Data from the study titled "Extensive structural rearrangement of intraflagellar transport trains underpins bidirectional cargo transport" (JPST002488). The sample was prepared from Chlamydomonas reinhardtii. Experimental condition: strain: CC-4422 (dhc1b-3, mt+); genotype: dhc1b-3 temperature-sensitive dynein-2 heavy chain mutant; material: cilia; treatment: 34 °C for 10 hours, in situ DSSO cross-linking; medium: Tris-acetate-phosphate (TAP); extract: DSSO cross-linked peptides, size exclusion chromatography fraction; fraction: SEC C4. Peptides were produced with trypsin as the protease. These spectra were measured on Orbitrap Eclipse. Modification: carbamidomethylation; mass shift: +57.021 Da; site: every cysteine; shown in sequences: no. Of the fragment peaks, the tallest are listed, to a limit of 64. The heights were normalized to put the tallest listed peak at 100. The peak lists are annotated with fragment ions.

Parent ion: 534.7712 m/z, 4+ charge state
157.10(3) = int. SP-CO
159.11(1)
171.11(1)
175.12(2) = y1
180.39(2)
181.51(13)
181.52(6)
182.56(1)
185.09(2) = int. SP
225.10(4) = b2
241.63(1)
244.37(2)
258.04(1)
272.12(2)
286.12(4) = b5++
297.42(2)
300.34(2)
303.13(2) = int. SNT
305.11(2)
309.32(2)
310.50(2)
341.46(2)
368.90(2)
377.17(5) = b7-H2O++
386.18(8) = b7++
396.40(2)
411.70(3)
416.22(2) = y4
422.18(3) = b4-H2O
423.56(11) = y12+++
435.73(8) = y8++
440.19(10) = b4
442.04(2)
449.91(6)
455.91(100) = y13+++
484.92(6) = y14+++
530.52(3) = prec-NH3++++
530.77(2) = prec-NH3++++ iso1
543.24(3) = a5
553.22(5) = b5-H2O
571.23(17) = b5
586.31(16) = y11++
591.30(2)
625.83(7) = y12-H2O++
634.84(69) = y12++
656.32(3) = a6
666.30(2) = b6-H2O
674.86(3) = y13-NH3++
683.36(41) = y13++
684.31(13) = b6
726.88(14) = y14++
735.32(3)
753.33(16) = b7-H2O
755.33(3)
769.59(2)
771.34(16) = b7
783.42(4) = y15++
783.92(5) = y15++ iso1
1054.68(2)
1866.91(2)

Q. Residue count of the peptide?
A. 20 residues in total.

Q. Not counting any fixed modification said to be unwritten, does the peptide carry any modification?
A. Negative.

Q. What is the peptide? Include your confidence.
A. HSNTMLSPPTSLPNSRPGSR
Confidence: secure, 99%

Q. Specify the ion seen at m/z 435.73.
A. The peak at m/z 435.73 comes from y8++, that is, the last 8 residues (PNSRPGSR), charge 2+.

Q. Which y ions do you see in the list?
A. y1, y4, y8, y11, y12, y13, y14 and y15.